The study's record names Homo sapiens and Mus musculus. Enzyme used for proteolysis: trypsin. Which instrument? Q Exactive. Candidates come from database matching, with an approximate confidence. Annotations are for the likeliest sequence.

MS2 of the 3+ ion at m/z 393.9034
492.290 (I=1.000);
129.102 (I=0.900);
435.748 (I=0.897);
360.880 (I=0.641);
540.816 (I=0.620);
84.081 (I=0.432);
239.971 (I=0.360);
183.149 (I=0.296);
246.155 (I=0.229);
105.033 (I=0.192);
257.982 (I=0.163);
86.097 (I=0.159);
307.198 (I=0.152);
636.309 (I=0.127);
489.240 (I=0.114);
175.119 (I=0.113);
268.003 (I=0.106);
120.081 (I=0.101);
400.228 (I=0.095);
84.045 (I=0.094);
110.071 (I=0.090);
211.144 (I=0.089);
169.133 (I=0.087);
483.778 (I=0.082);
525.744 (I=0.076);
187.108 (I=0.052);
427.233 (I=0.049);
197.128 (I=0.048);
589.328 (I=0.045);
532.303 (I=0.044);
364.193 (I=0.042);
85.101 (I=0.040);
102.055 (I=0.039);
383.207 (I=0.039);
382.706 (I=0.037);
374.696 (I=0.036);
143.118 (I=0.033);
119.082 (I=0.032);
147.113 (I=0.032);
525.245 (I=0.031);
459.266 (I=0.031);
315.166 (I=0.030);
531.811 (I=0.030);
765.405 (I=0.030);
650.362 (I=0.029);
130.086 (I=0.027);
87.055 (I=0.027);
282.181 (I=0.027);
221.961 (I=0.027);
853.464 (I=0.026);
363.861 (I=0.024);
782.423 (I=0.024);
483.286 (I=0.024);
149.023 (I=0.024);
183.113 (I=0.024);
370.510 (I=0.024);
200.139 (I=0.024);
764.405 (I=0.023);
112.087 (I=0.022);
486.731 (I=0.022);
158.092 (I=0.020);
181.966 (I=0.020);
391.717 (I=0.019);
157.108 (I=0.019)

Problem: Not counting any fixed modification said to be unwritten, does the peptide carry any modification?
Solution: No, none to report.

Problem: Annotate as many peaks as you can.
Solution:
- 175.119: y1 +R
- 307.198: y5++
- 400.228: y7++ +GE
- 435.748: y8++ +A
- 492.290: y9++ +L
- 540.816: y10++ +P
- 360.880: y10+++
- 197.128: b2 +VP
- 157.108: y1-H2O
- 158.092: y1-NH3
- 782.423: y7-NH3
- 391.717: y7-NH3++
- 853.464: y8-NH3
- 427.233: y8-NH3++
- 483.286: y9-H2O++
- 483.778: y9-NH3++
- 531.811: y10-H2O++
- 532.303: y10-NH3++
- 169.133: a2
- 183.149: int PL-CO
- 211.144: int PL
- 282.181: int PLA
- 84.045: immonium E-H2O
- 84.081: immonium K-NH3
- 86.097: immonium L/I
- 102.055: immonium E
- 112.087: immonium R-NH3

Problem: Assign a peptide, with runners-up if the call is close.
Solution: VPLAGEGRKPR - 0.99